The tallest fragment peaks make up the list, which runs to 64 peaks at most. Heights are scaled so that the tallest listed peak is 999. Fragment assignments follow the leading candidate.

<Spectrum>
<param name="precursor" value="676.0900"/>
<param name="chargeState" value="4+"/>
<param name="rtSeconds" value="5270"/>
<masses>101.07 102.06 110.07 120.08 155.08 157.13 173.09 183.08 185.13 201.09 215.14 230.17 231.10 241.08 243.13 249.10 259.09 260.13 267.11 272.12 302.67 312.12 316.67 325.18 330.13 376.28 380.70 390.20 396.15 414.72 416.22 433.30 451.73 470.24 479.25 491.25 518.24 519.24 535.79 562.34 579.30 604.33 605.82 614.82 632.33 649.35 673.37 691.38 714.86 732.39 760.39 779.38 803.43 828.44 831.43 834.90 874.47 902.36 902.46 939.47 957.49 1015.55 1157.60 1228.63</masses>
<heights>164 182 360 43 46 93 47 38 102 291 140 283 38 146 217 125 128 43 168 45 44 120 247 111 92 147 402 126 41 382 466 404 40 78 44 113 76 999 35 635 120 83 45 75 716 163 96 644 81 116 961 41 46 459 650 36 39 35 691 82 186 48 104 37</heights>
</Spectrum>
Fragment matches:
y1 376.28
y2 433.30
y3 562.34
y4 691.38
y5 828.44
y5++ 414.72
y6 957.49
y6++ 479.25
y7++ 535.79
y8 1157.60
y8++ 579.30
y9 1228.63
y9++ 614.82
y11++ 714.86
y12++ 779.38
b1 390.20
b2 519.24
b3 632.33
b4 760.39
b5 831.43
b6 902.46
b7 1015.55
y4-H2O 673.37
y6-H2O 939.47
y6-H2O++ 470.24
y9-H2O++ 605.82
y13-H2O++ 834.90
a2 491.25
a3 604.33
a4 732.39
a5 803.43
a6 874.47
internal AL-CO 157.13
internal EA-CO 173.09
internal EA-H2O 183.08
internal AL 185.13
internal EA 201.09
internal EL-CO 215.14
internal EE-CO 231.10
internal EE-H2O 241.08
internal EL 243.13
internal EH-H2O 249.10
internal EE 259.09
internal EH 267.11
internal AEA 272.12
internal EEA-H2O 312.12
internal EEA 330.13
internal EHE 396.15
imm Q 101.07
imm E 102.06
imm H 110.07
tag ion 230.17
Leading candidate: [+229.1629]-C[+57.0215]ELQAALEEAEASLEHEEGK[+229.1629] (possible, 50%); [+229.1629]-C[+57.0215]EIQAALEEAEASLEHEEGK[+229.1629] (possible, 50%)
Mass alone cannot separate the I and L versions.

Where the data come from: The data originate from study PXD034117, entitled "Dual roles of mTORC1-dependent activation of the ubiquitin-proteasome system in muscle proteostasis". The material is from Mus musculus. Sample details: material: skeletal muscle. Digestion: trypsin. Acquisition instrument: Q Exactive HF.